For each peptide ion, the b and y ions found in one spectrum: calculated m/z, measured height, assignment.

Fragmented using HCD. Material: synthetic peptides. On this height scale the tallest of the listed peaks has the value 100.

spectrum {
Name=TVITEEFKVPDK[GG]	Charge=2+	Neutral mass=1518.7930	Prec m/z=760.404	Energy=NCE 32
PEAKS
201.123  61 <b2>
261.156  20 <y1>
314.207  11 <b3>
376.183  10 <y2>
415.255  5 <b4>
473.235  100 <y3>
572.304  18 <y4>
673.340  5 <b6>
700.399  13 <y5>
847.467  31 <y6>
976.510  12 <y7>
1047.572  12 <b9>
1105.552  14 <y8>
1206.600  25 <y9>
1319.684  9 <y10>
}

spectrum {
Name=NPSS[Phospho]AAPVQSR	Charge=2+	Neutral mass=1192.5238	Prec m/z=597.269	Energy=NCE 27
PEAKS
175.119  4 <y1>
212.103  17 <b2>
262.151  7 <y2>
293.669  3 <y5++>
299.135  5 <b3>
390.210  7 <y3>
448.205  1 <y8++>
466.133  2 <b4>
489.278  2 <y4>
537.170  5 <b5>
540.248  48 <y10++>
586.331  100 <y5>
608.208  19 <b6>
657.368  29 <y6>
728.405  13 <y7>
895.403  17 <y8>
982.435  8 <y9>
}

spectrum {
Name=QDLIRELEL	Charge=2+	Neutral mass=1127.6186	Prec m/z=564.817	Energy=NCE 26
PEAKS
132.102  100 <y1>
244.093  42 <b2>
261.145  24 <y2>
357.177  34 <b3>
434.748  16 <b7++>
499.269  66 <b8++>
626.362  8 <b5>
659.372  76 <y5>
755.405  16 <b6>
772.456  42 <y6>
868.489  61 <b7>
885.540  84 <y7>
997.531  63 <b8>
1000.567  32 <y8>
}

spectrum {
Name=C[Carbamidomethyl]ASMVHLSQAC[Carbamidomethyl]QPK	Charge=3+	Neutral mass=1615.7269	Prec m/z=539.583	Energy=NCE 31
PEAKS
147.113  5 <y1>
232.075  23 <b2>
244.166  34 <y2>
319.107  8 <b3>
343.641  23 <b6++>
372.224  4 <y3>
400.183  4 <b7++>
450.148  3 <b4>
466.237  3 <y8++>
507.728  1 <b9++>
532.255  14 <y4>
534.766  47 <y9++>
543.247  1 <b10++>
549.216  8 <b5>
584.301  20 <y10++>
603.292  20 <y5>
649.821  13 <y11++>
686.275  9 <b6>
693.337  100 <y12++>
728.855  36 <y13++>
731.350  14 <y6>
818.383  76 <y7>
931.467  41 <y8>
1014.450  4 <b9>
1068.526  15 <y9>
1085.487  3 <b10>
1167.594  1 <y10>
}

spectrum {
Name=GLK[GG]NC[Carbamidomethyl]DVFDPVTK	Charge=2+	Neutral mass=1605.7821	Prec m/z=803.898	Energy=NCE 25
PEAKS
147.113  13 <y1>
171.113  3 <b2>
248.160  23 <y2>
413.251  57 <b3>
444.282  100 <y4>
527.294  13 <b4>
559.309  20 <y5>
687.324  7 <b5>
706.377  25 <y6>
718.846  85 <y11++>
775.388  21 <y12++>
802.351  8 <b6>
805.445  12 <y7>
901.420  16 <b7>
920.472  26 <y8>
1048.488  10 <b8>
1080.503  32 <y9>
1163.515  44 <b9>
1194.546  71 <y10>
1359.636  10 <b11>
}